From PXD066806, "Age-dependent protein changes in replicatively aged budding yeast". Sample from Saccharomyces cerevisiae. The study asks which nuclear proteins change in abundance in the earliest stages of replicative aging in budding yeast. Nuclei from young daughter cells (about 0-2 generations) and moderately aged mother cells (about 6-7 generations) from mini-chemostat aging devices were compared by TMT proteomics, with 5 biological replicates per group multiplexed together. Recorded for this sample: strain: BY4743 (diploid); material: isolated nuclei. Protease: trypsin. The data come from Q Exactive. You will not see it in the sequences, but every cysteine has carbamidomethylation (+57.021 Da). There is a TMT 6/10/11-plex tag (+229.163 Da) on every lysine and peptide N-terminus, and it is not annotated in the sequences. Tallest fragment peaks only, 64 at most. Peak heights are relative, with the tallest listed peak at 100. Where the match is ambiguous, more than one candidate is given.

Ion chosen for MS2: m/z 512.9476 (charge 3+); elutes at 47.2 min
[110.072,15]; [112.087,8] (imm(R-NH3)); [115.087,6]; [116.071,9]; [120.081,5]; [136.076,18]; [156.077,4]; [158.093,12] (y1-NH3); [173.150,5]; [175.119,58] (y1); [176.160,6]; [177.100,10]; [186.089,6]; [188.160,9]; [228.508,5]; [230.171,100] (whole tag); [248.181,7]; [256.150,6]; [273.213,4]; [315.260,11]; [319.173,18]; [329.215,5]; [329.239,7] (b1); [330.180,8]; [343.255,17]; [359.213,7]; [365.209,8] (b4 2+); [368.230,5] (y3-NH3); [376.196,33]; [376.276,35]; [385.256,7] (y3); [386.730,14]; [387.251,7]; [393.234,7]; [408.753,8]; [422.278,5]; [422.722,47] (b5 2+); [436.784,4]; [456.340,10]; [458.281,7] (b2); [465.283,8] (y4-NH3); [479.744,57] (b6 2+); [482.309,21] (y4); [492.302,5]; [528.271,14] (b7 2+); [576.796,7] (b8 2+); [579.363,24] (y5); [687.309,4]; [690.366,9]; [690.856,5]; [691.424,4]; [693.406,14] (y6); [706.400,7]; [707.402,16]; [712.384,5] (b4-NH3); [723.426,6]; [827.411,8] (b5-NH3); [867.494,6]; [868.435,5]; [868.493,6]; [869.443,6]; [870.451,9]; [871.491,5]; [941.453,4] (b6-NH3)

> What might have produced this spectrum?
VERDDNPPPIR
Posterior probability: 99%